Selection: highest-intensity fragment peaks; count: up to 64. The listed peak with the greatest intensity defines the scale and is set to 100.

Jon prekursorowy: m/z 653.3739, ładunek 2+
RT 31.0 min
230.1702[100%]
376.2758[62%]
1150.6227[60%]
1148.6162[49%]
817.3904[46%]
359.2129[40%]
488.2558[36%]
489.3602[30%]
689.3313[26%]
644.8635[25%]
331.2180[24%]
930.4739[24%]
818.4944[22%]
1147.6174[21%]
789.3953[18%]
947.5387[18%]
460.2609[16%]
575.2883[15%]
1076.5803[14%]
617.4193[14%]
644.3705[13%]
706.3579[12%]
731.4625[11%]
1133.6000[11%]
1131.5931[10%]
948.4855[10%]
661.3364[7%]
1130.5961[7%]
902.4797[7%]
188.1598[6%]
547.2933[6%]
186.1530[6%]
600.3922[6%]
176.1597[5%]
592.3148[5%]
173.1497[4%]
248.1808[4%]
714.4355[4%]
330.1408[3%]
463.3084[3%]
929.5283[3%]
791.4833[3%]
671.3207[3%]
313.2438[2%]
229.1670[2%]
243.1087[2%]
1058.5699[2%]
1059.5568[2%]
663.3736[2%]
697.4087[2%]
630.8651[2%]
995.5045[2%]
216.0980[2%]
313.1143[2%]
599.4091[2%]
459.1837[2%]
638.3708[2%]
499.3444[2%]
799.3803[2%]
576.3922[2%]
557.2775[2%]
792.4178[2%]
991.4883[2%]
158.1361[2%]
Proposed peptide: [+229.1629]-EESNQLK[+229.1629]
P(correct): 99%
Chemical formula: C50[13C]8H98N12[15N]2O19 | Monoisotopic mass: 1304.7342 Da | Precursor error: -0.7 ppm | Share of listed intensity explained: 69% | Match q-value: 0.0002 | Source protein: Muscle-specific protein 300 kDa (Msp300, M9MRD1) | Protein positions: 7818-7824 | Species: Drosophila melanogaster | Observed mass: 1304.733 Da
Peak annotations:
230.1702: tag ion
376.2758: y1
817.3904: b5
359.2129: b1
488.2558: b2
489.3602: y2
689.3313: b4
644.8635: precursor-NH3++
331.2180: a1
930.4739: b6
818.4944: y5
789.3953: a5
947.5387: y6
460.2609: a2
575.2883: b3
617.4193: y3
644.3705: precursor-H2O++
731.4625: y4
661.3364: a4
902.4797: a6
547.2933: a3
600.3922: y3-NH3
714.4355: y4-NH3
330.1408: int. SNQ
929.5283: y6-H2O
671.3207: b4-H2O
243.1087: int. NQ
599.4091: y3-H2O
459.1837: int. ESNQ
799.3803: b5-H2O
557.2775: b3-H2O

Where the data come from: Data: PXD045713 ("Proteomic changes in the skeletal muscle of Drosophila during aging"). Sample origin: Drosophila melanogaster. The sample: run type: fraction series; strain: w1118; material: thorax (skeletal muscle), male; mixed conditions: age 1 week and 8 weeks; fraction: 1. The digest was prepared with trypsin. Setup: Orbitrap Fusion, HCD.